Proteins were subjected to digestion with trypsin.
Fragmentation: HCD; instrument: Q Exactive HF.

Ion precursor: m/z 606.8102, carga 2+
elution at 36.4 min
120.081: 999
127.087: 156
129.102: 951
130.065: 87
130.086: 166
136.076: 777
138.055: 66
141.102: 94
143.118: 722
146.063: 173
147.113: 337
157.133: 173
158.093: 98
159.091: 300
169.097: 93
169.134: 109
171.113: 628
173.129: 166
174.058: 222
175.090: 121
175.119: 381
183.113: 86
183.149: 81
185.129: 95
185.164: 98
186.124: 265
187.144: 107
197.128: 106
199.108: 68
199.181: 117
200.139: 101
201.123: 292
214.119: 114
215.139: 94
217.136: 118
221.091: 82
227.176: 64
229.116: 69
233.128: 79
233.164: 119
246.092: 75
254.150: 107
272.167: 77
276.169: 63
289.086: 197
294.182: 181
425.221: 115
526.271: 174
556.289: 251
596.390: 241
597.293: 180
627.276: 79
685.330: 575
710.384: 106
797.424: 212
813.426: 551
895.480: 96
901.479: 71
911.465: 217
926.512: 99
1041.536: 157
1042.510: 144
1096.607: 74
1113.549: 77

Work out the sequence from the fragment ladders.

At charge 2+, a precursor m/z of 606.8102 gives a neutral mass of 1211.606 Da.

y ladder, starting at 19.018 for water plus a proton, read from the C-terminus:
y1 147.113: +128.095 = K
y2 294.182: +147.069 = F
y3 425.221: +131.039 = M
y4 526.271: +101.050 = T
y6 710.384: +184.113 = a mass that would fit A + L/I
y7 797.424: +87.040 = S
y8 911.465: +114.041 = N
y9 1042.510: +131.045 = M
y10 1113.549: +71.039 = A
Difference between MH+ and the last y ion: 99.06 = V

Result: VAMNS[184.113]TMFK, incomplete where a mass is shown.

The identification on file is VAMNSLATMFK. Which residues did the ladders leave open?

184.113 Da is LA, whose residues add up to 184.121.
Whole peptide: calculated 1211.604 Da, measured 1211.606.

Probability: 0.99
Peak identities:
mz,ion
120.081,immonium F
129.102,y(1)-H2O
130.086,y(1)-NH3
143.118,a(2)
147.113,y(1)
171.113,b(2)
276.169,y(2)-H2O
294.182,y(2)
425.221,y(3)
526.271,y(4)
710.384,y(6)
797.424,y(7)
911.465,y(8)
1042.510,y(9)
1113.549,y(10)